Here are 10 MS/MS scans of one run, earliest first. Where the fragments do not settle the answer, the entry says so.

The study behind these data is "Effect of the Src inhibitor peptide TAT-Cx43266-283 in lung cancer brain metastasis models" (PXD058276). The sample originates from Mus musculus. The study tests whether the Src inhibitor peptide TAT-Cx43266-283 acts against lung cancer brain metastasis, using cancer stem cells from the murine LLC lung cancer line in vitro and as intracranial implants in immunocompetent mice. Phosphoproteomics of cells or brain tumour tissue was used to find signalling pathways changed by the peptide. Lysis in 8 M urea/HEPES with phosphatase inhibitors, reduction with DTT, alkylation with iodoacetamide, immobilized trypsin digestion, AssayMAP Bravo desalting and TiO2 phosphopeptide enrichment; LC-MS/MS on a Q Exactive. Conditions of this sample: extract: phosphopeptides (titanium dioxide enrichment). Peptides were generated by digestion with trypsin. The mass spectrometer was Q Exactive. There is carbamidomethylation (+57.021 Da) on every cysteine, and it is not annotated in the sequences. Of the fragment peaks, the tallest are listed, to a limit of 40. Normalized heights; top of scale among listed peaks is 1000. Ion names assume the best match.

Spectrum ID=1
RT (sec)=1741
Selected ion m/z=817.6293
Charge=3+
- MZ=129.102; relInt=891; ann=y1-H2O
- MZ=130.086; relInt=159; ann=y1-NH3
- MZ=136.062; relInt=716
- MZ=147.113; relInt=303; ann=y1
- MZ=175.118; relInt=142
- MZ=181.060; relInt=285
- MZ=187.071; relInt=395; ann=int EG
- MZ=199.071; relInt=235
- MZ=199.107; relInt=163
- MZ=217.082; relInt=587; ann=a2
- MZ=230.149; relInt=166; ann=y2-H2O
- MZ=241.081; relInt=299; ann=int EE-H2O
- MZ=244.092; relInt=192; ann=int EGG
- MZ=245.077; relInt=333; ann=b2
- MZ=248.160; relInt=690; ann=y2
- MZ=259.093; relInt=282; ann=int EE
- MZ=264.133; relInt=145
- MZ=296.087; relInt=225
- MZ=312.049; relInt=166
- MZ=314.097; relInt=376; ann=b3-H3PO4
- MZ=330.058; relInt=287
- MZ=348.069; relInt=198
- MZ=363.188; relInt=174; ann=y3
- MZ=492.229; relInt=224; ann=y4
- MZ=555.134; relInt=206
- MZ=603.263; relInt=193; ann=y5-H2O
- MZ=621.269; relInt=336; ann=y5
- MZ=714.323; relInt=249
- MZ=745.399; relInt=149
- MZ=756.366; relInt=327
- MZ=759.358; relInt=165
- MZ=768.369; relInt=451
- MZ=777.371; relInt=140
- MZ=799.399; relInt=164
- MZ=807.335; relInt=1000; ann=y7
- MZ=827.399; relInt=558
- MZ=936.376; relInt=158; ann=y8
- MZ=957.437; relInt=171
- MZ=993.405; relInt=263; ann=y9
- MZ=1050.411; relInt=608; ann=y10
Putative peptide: DES[Phospho]EDTKEEEEGGEGEEEDTK, 75% / DESEDT[Phospho]KEEEEGGEGEEEDTK, 20%
Organism: Mus musculus | Observed mass: 2449.866 Da

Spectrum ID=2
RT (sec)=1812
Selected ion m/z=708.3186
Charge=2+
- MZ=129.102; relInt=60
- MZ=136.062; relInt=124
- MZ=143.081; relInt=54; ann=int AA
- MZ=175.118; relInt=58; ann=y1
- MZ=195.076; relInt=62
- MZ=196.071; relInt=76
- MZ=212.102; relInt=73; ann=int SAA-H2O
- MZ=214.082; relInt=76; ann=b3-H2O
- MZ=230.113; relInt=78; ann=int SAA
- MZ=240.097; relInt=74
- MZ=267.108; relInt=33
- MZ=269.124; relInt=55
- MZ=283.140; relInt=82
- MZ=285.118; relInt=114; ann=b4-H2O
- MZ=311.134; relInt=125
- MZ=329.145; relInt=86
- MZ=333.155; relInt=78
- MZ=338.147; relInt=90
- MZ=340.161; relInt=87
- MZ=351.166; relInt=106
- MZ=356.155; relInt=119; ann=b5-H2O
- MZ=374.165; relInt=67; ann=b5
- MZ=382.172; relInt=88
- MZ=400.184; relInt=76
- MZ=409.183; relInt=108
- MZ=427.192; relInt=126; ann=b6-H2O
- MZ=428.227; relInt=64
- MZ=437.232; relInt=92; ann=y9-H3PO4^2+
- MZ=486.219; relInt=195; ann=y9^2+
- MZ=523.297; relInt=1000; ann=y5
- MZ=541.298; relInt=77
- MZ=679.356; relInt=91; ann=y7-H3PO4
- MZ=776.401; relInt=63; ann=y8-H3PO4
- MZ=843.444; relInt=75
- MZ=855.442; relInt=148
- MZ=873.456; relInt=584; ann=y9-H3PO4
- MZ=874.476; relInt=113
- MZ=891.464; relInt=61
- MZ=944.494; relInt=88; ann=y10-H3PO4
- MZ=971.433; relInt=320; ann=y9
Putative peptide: GSSAAAPPSS[Phospho]PPPGR, 65% / GSSAAAPPS[Phospho]SPPPGR, 20%
Organism: Mus musculus | Observed mass: 1414.623 Da

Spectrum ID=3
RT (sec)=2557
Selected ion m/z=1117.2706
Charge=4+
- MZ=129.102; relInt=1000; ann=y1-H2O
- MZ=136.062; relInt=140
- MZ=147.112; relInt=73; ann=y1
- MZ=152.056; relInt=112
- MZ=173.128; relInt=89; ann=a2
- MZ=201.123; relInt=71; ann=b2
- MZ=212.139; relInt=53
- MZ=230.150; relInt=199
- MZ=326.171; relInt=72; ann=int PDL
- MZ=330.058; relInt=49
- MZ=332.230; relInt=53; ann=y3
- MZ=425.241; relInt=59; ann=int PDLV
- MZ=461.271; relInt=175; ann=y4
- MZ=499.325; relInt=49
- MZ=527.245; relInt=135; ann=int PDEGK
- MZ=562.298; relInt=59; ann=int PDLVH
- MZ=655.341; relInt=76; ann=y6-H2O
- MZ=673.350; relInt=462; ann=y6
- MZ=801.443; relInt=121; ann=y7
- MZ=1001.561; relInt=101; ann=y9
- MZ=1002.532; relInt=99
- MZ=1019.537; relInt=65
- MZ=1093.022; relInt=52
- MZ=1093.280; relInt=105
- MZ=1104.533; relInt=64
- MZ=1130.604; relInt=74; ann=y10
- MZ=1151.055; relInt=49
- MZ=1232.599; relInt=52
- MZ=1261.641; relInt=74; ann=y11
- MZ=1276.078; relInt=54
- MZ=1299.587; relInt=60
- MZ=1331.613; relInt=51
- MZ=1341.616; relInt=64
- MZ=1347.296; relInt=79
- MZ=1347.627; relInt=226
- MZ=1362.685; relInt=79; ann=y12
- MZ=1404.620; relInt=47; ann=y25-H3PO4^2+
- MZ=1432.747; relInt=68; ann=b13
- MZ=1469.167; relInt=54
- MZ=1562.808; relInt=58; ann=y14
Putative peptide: VTKPDLVHQEAVDKEES[Phospho]YESSGEHESLTMESLKPDEGKK, 30% / VTKPDLVHQEAVDKEESYES[Phospho]SGEHESLTMESLKPDEGKK, 30% / VTKPDLVHQEAVDKEESYESS[Phospho]GEHESLTMESLKPDEGKK, 25% / something unlisted, 15%
Organism: Mus musculus | Observed mass: 4465.053 Da

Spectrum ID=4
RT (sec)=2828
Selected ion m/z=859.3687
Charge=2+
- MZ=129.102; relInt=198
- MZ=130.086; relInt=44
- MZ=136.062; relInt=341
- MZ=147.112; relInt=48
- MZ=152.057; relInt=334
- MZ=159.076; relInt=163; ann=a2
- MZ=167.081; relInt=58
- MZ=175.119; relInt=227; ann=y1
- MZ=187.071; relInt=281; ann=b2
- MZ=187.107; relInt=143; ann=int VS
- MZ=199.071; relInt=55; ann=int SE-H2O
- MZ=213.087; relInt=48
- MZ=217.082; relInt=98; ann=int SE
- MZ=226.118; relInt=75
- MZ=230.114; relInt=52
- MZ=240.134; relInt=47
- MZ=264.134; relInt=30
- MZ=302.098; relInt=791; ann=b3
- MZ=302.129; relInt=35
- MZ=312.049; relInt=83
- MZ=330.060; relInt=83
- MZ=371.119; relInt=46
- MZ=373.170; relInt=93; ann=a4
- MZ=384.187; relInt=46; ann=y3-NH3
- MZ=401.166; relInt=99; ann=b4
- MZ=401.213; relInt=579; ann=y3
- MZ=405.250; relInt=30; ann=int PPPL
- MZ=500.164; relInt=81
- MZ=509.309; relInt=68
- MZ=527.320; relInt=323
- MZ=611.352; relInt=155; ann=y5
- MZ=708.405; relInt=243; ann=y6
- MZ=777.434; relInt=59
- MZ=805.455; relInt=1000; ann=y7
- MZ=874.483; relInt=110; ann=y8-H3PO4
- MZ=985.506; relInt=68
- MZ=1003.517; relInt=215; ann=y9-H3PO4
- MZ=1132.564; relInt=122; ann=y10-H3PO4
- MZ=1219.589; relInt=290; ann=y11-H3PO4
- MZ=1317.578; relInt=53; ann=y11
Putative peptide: DADVSEES[Phospho]PPPLPER, 99%
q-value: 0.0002 | Organism: Mus musculus | Observed mass: 1716.723 Da

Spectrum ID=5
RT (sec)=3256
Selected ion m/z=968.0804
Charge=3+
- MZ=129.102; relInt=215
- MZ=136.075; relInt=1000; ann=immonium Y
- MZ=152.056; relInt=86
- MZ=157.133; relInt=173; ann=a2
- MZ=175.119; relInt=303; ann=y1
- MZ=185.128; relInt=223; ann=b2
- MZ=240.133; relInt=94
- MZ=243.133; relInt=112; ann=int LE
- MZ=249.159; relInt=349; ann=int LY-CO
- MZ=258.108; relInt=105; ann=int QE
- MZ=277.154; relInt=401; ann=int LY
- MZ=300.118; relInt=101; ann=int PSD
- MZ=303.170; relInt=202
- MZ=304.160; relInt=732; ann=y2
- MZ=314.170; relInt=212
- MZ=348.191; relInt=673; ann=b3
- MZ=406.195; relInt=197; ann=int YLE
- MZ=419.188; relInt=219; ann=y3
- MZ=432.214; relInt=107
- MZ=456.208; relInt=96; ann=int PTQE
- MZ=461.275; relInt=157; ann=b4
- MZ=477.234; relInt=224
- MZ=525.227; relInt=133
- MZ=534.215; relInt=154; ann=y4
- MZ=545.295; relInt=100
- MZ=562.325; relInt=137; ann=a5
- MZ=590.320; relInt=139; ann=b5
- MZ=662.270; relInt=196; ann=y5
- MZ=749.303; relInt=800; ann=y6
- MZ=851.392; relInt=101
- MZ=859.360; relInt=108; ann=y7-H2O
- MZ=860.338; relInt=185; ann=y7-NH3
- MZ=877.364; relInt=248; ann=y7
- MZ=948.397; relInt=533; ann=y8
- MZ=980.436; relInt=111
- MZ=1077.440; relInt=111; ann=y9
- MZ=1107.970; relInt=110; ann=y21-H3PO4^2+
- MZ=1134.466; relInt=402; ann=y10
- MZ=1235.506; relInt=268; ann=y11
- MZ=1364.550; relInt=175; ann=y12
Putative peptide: ALYLEPSDGVS[Phospho]PTQETGEAQSQDDER, 85% / ALYLEPS[Phospho]DGVSPTQETGEAQSQDDER, 10%
Organism: Mus musculus | Observed mass: 2901.219 Da

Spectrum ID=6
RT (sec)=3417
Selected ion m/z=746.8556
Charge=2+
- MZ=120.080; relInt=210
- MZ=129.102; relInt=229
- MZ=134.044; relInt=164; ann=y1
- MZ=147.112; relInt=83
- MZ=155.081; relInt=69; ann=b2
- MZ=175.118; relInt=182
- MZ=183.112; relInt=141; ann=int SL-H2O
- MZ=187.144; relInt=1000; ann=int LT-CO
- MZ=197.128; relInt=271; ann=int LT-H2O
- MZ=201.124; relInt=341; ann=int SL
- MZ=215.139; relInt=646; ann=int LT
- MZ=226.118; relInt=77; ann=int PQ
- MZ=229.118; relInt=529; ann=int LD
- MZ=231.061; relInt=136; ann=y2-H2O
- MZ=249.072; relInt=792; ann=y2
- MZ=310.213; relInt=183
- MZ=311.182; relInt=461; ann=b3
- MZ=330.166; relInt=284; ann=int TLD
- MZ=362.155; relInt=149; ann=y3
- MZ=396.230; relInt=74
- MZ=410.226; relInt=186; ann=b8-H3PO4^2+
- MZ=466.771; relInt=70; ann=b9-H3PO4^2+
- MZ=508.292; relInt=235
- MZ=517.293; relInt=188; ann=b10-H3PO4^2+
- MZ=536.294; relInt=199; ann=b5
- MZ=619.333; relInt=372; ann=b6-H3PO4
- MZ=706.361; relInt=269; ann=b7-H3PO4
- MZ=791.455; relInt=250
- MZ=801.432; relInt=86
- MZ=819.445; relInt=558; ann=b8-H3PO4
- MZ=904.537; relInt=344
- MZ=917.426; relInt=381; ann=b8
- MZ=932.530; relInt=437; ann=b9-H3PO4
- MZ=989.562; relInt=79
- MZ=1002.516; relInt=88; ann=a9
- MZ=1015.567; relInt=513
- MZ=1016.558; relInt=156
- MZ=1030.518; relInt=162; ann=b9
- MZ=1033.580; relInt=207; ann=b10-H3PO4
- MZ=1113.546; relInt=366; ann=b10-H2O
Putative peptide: GPRPQT[Phospho]SLLTLDD, 65% / GPRPQTS[Phospho]LLTLDD, 35%
Observed mass: 1491.697 Da

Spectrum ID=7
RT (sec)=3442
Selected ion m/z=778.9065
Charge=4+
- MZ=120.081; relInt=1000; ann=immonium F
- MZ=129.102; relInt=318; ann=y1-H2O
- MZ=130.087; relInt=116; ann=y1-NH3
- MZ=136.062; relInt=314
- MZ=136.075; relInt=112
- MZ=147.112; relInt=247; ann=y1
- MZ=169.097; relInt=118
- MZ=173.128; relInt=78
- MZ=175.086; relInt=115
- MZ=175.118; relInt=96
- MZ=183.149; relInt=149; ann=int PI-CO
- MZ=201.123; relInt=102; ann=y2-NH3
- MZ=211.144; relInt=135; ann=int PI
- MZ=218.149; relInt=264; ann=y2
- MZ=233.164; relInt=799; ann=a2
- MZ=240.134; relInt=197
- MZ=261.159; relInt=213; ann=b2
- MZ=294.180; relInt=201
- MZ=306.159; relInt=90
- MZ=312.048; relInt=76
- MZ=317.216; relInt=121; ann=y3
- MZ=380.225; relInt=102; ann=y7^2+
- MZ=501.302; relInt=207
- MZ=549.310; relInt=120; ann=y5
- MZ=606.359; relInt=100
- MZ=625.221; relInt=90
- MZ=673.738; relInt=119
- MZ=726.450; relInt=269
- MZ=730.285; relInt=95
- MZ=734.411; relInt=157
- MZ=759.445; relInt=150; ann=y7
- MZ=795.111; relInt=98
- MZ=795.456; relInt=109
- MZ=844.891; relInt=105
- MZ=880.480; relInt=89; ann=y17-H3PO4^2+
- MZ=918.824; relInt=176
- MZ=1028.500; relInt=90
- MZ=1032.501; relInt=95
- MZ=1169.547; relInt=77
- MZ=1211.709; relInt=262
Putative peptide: LFDQQLSPGLRPRPQVPGEAS[Phospho]PITMVAK, 75% / LFDQQLS[Phospho]PGLRPRPQVPGEASPITMVAK, 15%
Organism: Mus musculus | Observed mass: 3111.597 Da

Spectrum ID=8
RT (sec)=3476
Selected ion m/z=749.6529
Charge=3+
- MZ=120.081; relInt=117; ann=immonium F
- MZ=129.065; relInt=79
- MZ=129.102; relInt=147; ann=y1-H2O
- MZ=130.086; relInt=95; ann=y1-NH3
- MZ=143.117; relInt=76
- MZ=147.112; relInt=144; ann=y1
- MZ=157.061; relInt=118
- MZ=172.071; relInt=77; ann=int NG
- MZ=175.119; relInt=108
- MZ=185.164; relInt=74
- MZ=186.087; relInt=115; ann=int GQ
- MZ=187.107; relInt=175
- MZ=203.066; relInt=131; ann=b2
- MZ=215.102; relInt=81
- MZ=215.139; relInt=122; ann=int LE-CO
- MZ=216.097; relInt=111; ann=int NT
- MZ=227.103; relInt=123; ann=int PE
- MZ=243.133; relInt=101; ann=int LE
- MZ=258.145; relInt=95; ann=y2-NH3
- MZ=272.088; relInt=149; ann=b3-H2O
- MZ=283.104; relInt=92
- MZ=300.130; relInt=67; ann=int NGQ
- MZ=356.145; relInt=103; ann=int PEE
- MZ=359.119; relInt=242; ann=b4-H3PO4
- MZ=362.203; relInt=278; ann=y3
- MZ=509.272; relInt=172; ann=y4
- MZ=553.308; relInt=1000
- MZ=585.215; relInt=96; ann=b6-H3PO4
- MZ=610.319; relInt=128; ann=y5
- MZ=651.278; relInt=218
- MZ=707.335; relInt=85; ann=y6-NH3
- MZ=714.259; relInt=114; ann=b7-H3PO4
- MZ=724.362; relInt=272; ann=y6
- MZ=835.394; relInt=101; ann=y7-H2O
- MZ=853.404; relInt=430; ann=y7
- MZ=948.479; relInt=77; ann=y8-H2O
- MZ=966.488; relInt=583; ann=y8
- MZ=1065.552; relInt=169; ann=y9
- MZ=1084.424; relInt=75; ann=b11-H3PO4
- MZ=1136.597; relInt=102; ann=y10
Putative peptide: SDSS[Phospho]PEENGQAVLENTFSQK, 55% / SDS[Phospho]SPEENGQAVLENTFSQK, 45%
Organism: Mus musculus | Observed mass: 2245.937 Da

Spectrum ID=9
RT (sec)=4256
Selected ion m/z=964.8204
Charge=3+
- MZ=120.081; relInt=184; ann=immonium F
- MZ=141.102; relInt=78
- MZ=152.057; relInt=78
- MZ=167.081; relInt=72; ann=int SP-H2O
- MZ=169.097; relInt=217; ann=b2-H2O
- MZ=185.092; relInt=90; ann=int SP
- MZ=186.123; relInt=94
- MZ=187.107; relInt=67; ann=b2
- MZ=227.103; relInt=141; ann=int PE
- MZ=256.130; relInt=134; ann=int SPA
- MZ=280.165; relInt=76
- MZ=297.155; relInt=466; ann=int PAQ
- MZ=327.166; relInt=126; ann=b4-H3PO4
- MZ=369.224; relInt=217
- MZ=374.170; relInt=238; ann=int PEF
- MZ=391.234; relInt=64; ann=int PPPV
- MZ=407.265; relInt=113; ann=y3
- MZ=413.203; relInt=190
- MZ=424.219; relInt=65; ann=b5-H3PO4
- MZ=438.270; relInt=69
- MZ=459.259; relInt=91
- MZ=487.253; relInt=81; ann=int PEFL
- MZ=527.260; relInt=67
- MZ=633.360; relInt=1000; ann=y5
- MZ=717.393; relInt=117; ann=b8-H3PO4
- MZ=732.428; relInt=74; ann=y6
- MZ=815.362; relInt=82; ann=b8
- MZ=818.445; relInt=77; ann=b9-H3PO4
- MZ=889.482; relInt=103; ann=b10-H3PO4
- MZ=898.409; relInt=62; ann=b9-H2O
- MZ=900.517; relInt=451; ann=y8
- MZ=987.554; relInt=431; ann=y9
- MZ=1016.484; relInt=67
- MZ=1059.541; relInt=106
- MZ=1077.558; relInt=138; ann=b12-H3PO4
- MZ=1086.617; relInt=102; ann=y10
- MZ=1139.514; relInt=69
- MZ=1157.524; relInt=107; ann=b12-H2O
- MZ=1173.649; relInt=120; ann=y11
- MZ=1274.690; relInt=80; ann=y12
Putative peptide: VSAS[Phospho]PPPVTASTPAQFTSVSPAVPEFLK, 85% / VS[Phospho]ASPPPVTASTPAQFTSVSPAVPEFLK, 10%
Organism: Mus musculus | Observed mass: 2891.439 Da

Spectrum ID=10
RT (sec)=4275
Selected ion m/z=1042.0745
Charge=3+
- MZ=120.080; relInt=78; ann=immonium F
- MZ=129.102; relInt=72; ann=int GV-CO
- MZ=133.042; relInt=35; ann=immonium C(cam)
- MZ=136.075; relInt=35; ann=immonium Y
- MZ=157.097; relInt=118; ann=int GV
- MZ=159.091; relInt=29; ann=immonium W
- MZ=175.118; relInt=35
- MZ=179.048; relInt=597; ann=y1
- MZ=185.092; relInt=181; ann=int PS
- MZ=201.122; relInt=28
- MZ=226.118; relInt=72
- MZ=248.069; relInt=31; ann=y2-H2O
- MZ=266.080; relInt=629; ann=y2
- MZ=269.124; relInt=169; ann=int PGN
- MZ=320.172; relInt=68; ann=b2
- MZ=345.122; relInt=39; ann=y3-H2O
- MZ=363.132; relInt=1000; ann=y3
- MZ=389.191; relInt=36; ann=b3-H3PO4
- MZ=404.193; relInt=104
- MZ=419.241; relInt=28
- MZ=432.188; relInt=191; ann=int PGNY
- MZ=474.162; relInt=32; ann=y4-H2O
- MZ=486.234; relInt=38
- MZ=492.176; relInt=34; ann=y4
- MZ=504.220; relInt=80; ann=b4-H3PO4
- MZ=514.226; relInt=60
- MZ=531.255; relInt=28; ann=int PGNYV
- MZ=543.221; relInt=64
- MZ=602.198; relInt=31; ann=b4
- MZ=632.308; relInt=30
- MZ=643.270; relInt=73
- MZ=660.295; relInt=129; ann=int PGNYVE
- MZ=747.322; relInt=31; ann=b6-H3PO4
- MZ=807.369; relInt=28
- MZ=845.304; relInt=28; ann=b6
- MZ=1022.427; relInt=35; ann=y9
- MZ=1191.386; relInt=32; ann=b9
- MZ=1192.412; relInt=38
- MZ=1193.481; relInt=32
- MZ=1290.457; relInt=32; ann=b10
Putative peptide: RYS[Phospho]DGWCEGVSSEGTGFFPGNYVEPSC, 90%
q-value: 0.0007 | Organism: Mus musculus | Observed mass: 3123.202 Da